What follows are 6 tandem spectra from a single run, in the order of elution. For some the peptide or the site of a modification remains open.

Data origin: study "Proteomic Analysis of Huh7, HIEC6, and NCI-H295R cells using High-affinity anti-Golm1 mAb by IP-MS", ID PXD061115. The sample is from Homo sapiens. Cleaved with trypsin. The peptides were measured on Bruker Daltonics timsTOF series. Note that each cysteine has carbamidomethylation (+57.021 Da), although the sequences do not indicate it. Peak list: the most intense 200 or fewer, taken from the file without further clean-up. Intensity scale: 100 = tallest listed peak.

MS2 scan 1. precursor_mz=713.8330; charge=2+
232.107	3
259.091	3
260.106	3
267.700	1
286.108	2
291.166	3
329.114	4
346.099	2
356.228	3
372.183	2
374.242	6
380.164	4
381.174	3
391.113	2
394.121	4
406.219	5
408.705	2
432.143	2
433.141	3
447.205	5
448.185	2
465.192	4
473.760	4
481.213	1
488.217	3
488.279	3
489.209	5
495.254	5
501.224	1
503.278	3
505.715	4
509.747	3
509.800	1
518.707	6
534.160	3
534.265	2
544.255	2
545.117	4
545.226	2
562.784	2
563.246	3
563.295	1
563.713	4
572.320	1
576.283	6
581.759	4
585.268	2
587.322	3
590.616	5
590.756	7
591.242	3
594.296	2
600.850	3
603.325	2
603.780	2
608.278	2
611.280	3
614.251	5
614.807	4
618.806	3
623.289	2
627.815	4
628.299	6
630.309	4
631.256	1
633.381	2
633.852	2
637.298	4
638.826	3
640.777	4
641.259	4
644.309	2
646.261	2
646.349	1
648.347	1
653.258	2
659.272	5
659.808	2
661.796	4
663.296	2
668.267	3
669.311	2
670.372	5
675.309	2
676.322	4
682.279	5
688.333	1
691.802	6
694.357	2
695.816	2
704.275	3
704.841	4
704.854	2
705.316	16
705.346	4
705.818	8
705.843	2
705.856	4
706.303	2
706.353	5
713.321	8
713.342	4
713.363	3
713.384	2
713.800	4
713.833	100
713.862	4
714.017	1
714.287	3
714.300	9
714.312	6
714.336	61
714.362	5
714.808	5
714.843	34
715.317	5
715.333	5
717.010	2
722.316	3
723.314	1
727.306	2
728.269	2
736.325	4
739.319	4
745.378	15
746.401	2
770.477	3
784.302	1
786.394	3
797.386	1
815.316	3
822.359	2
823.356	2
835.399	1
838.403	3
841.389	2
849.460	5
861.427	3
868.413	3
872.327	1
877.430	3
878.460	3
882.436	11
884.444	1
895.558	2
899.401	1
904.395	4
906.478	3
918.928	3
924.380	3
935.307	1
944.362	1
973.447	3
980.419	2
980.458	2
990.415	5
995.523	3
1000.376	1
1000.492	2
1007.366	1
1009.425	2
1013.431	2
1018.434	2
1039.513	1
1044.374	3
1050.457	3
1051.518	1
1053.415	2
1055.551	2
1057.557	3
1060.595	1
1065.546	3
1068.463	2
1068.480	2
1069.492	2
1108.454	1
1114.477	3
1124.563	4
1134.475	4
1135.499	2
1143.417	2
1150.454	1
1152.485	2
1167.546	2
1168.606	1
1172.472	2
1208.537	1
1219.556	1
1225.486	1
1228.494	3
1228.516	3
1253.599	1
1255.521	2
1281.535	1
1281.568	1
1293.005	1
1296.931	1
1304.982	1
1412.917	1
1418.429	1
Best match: [Acetyl]-MEELHNQEVQK
ID confidence: 0.65
Fragment assignments: 374.242 y3, 503.278 y4, 745.378 y6, 882.436 y7, 995.523 y8, 1124.563 y9, 562.784 y9^2, 1253.599 y10, 432.143 b3, 545.226 b4, 682.279 b5, 924.380 b7, 1053.415 b8, 1152.485 b9, 640.777 b10^2, 356.228 y3-H2O, 518.707 b8-NH3^2, 1134.475 b9-H2O, 705.316 prec-NH3^2, 713.833 prec^2, 380.164 HNQ internal, 705.818 prec-NH3^2+i

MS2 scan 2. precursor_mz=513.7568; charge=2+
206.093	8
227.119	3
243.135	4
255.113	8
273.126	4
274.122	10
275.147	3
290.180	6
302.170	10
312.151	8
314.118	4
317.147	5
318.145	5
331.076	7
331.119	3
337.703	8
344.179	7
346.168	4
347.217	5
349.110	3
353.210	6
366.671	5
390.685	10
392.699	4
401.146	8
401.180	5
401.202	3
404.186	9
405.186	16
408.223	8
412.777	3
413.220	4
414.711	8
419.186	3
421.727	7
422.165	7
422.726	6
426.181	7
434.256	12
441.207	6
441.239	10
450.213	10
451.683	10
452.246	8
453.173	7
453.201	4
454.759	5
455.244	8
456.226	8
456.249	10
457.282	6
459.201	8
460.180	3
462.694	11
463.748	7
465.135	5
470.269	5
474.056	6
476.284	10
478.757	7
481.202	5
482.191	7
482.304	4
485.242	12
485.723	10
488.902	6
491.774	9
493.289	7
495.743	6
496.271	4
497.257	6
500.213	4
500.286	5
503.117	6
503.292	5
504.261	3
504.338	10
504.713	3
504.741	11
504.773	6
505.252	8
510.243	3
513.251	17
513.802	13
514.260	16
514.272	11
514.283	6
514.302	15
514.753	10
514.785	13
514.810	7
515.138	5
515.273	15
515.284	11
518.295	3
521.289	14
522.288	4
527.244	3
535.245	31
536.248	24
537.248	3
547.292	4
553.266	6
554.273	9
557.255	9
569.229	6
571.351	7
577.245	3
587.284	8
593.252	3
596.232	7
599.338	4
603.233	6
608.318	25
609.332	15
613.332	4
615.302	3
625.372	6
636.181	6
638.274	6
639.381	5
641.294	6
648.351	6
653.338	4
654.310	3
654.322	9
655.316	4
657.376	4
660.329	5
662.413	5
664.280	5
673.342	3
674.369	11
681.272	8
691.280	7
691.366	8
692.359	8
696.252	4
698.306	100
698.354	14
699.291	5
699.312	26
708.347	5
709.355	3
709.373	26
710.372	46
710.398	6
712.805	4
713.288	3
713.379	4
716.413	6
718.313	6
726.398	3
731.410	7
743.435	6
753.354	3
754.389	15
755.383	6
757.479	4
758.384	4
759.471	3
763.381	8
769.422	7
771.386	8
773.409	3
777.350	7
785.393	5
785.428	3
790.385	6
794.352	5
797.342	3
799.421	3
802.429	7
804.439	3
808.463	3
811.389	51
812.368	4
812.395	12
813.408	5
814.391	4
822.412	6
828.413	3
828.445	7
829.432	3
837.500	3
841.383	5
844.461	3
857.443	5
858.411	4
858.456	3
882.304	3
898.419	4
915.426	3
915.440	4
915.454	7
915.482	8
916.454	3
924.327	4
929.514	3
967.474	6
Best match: [Acetyl]-QFTSSSSIK
ID confidence: 0.40
Fragment assignments: 434.256 y4, 521.289 y5, 608.318 y6, 709.373 y7, 318.145 b2, 419.186 b3, 593.252 b5, 503.292 y5-H2O, 504.261 y5-NH3, 691.366 y7-H2O, 692.359 y7-NH3, 401.180 b3-H2O, 505.252 prec-NH3^2, 522.288 y5+i

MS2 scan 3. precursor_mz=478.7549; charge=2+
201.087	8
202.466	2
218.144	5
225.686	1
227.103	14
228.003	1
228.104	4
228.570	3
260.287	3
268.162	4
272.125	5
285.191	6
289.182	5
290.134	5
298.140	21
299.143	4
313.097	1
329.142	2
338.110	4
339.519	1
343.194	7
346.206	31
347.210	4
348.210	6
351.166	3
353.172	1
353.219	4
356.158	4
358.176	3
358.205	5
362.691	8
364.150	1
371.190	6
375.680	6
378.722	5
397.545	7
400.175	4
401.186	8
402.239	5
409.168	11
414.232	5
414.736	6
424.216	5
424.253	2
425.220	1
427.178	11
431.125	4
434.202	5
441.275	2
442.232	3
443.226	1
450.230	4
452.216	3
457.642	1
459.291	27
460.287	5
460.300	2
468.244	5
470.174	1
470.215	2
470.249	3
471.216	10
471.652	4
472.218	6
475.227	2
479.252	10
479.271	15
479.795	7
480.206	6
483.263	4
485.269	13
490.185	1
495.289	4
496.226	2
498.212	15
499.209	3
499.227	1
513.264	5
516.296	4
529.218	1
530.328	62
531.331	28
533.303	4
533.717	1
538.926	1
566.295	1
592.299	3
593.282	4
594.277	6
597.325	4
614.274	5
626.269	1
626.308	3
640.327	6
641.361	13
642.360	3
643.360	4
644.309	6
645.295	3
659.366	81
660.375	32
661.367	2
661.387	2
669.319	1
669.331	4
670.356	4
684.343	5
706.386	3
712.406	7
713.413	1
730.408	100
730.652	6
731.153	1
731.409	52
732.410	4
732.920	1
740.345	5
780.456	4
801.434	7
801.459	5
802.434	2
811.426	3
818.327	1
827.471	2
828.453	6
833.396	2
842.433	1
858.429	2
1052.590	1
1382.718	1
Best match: [Delta:H(2)C(2)]-EAAEALGAAK
ID confidence: 0.90
Mods: an acetaldehyde adduct on the N-terminus
Fragment assignments: 289.182 y3, 346.206 y4, 459.291 y5, 530.328 y6, 659.366 y7, 730.408 y8, 801.434 y9, 227.103 b2, 298.140 b3, 427.178 b4, 498.212 b5, 641.361 y7-H2O, 712.406 y8-H2O, 409.168 b4-H2O, 593.282 b6-H2O, 470.249 prec-NH3^2, 201.087 AE internal, 272.125 AAE internal, 371.190 EALG internal, 228.104 b2+i, 299.143 b3+i, 347.210 y4+i, 531.331 y6+i, 642.360 y7-H2O+i, 660.375 y7+i, 713.413 y8-H2O+i, 731.409 y8+i, 732.410 y8+2i, 802.434 y9+i

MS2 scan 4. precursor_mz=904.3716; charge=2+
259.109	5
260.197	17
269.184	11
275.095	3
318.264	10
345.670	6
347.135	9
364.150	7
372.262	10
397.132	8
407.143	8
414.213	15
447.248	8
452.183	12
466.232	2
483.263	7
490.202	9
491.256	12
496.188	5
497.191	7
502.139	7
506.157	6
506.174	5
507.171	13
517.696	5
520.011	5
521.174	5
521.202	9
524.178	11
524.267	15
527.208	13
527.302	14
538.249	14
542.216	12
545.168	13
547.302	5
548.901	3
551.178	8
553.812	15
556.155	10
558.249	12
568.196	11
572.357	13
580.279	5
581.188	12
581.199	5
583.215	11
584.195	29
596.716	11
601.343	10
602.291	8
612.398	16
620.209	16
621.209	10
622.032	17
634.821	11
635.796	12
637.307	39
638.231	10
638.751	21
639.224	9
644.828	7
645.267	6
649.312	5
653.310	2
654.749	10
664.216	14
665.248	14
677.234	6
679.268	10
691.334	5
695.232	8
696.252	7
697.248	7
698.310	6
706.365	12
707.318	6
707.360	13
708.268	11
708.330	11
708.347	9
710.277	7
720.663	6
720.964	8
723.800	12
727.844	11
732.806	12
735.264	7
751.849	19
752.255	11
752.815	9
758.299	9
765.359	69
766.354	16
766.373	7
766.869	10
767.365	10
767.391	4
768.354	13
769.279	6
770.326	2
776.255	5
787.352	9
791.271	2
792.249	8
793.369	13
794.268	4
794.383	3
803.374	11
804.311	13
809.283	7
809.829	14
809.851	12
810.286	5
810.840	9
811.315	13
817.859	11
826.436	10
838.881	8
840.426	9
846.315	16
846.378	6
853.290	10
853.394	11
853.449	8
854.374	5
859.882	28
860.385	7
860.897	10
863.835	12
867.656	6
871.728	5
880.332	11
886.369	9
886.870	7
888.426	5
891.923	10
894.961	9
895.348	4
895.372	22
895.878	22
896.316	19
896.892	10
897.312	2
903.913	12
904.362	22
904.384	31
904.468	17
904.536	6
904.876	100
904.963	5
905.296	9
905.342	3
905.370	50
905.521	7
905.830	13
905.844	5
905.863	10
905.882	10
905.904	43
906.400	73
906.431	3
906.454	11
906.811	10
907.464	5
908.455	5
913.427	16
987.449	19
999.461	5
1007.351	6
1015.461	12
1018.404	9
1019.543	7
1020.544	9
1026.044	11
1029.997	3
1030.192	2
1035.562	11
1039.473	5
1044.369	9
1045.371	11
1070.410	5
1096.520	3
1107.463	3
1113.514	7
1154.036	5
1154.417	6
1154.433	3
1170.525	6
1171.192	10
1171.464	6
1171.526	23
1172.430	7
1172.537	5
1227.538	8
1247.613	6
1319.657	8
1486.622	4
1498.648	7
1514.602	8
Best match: [Acetyl]-FSSCGGGGGSFGAGGGFGSR
ID confidence: 0.40
Fragment assignments: 466.232 y4, 580.279 y6, 637.307 y7, 708.347 y8, 765.359 y9, 999.461 y11, 1113.514 y13, 1170.525 y14, 1227.538 y15, 809.829 y19^2, 364.150 b3, 524.178 b4, 581.199 b5, 638.231 b6, 695.232 b7, 752.255 b8, 809.283 b9, 896.316 b10, 1171.464 b13, 1039.473 y12-NH3, 1514.602 y18-NH3, 259.109 b2-H2O, 506.174 b4-H2O, 620.209 b6-H2O, 677.234 b7-H2O, 791.271 b9-H2O, 895.372 prec-H2O^2, 621.209 b6-H2O+i, 810.286 b9+i, 895.878 prec-H2O^2+i, 897.312 b10+i

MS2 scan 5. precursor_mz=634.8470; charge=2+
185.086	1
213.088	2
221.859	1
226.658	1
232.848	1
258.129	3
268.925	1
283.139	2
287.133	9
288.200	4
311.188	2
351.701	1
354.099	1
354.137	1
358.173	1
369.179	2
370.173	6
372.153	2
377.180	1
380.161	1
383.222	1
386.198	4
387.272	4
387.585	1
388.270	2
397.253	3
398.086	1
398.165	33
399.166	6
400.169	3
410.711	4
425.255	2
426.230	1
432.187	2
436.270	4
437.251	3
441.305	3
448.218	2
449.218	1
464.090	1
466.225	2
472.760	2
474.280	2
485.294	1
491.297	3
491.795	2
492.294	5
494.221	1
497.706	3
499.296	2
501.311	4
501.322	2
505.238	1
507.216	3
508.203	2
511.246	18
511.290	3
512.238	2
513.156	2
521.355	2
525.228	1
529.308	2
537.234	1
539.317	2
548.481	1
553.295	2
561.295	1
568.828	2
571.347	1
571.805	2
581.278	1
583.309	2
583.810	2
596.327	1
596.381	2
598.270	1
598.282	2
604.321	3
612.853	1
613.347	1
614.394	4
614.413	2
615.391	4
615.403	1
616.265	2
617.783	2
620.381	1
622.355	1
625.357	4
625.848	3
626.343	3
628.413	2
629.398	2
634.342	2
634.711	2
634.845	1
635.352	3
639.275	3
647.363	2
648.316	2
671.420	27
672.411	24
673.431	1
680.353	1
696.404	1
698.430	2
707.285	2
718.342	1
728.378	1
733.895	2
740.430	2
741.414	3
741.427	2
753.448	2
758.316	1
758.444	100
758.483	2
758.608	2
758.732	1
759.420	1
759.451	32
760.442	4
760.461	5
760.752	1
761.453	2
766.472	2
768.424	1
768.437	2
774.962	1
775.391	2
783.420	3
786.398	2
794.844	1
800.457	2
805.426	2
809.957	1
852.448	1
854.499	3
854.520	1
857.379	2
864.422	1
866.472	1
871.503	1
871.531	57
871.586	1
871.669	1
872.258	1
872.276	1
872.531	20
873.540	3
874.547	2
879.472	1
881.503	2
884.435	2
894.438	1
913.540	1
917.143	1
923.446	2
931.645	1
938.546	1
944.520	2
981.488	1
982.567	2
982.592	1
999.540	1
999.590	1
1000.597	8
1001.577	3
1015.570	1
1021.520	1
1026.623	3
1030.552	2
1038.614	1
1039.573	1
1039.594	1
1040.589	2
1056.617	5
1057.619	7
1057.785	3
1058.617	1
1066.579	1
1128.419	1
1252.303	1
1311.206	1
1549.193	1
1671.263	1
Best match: [Delta:H(2)C(2)]-DAGQISGLNVLR
ID confidence: 0.90
Mods: an acetaldehyde adduct on the N-terminus
Fragment assignments: 288.200 y2, 387.272 y3, 501.311 y4, 614.394 y5, 671.420 y6, 758.444 y7, 871.531 y8, 436.270 y8^2, 999.590 y9, 1056.617 y10, 213.088 b2, 398.165 b4, 511.246 b5, 598.282 b6, 981.488 b10, 740.430 y7-H2O, 741.414 y7-NH3, 854.499 y8-NH3, 982.567 y9-NH3, 491.297 y9-H2O^2, 1038.614 y10-H2O, 1039.573 y10-NH3, 380.161 b4-H2O, 494.221 b5-NH3, 864.422 b9-H2O, 625.848 prec-H2O^2, 634.845 prec^2, 386.198 GQIS internal, 399.166 b4+i, 400.169 b4+2i, 491.795 y9-H2O^2+i, 615.403 y5+i, 741.427 y7-H2O+i

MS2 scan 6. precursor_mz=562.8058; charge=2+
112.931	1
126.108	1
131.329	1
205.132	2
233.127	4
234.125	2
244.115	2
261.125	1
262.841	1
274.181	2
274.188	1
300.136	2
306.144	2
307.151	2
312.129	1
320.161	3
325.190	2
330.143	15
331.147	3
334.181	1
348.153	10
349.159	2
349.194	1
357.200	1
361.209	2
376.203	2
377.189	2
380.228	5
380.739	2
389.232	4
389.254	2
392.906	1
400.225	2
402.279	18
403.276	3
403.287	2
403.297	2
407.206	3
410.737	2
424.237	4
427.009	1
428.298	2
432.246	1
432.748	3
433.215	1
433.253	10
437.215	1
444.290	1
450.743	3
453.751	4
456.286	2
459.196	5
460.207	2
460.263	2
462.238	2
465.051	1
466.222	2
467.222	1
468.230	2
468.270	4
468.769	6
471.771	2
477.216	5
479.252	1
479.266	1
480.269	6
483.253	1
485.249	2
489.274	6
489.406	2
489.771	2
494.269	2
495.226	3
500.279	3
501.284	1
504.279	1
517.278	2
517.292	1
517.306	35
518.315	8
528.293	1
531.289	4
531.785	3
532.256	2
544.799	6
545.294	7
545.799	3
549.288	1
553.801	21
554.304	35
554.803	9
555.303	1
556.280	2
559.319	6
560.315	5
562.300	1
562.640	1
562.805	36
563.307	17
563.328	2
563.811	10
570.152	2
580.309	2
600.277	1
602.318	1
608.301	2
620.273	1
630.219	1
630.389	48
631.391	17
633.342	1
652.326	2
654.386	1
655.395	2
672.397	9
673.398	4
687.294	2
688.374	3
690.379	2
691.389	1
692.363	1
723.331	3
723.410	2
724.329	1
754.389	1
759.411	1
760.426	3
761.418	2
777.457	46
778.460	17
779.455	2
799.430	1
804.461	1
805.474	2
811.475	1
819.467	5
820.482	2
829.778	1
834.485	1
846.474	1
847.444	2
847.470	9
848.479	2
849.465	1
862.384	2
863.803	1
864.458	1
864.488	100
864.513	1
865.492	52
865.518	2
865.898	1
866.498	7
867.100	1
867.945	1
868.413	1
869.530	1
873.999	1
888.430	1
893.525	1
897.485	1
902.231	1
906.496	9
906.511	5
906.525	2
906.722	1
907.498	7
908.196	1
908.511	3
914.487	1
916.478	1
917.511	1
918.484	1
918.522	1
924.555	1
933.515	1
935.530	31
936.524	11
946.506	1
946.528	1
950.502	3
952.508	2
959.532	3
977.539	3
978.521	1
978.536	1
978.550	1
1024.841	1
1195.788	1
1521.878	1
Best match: [Acetyl]-FASFIDKVR
ID confidence: 0.80
Fragment assignments: 274.188 y2, 402.279 y3, 517.306 y4, 630.389 y5, 777.457 y6, 389.232 y6^2, 864.488 y7, 432.748 y7^2, 935.530 y8, 468.270 y8^2, 261.125 b2, 348.153 b3, 495.226 b4, 608.301 b5, 723.331 b6, 500.279 y4-NH3, 760.426 y6-NH3, 380.228 y6-H2O^2, 846.474 y7-H2O, 847.470 y7-NH3, 424.237 y7-NH3^2, 917.511 y8-H2O, 330.143 b3-H2O, 233.127 a2, 320.161 a3, 580.309 a5, 553.801 prec-H2O^2, 562.805 prec^2, 306.144 ASF internal, 504.279 FIDK internal, 331.147 b3-H2O+i, 349.159 b3+i, 501.284 y4-NH3+i, 563.307 prec^2+i, 563.811 prec^2+2i, 631.391 y5+i, 724.329 b6+i, 778.460 y6+i, 848.479 y7-NH3+i, 865.492 y7+i, 866.498 y7+2i, 918.522 y8-H2O+i